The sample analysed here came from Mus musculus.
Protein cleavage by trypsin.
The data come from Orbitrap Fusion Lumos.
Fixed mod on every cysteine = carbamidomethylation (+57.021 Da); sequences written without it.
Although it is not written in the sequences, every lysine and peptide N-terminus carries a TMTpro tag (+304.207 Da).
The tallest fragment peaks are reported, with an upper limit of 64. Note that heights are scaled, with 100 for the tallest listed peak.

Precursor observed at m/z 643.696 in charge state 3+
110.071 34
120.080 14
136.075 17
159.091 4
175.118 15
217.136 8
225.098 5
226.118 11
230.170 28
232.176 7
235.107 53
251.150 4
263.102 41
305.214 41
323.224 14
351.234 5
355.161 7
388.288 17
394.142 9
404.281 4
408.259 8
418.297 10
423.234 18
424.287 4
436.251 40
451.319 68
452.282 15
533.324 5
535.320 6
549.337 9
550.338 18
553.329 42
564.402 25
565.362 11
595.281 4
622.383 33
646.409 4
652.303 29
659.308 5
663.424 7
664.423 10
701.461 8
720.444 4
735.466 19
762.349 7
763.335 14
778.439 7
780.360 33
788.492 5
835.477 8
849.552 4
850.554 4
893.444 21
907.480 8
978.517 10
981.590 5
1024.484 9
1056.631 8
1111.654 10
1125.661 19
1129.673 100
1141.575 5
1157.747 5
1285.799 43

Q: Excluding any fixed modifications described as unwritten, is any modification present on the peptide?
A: None to report.

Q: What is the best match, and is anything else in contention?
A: FTPQEAYSHLK
Match probability: 99%

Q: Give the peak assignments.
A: immonium H at 110.071, immonium F at 120.080, immonium Y at 136.075, whole tag at 305.214, y3++ at 351.234, PQE internal at 355.161, a1 at 424.287, y1 at 451.319, b1 at 452.282, b2-H2O at 535.320, b2 at 553.329, y2 at 564.402, a3 at 622.383, y3 at 701.461, b4 at 778.439, y4 at 788.492, b5 at 907.480, b6 at 978.517, b7 at 1141.575

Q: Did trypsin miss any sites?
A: There are none.

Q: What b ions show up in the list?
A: b1, b2, b4, b5, b6 and b7.

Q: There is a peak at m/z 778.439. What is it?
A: m/z 778.439 represents b4, namely the first 4 residues (FTPQ), charge 1+.

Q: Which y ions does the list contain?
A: y1, y2, y3 and y4.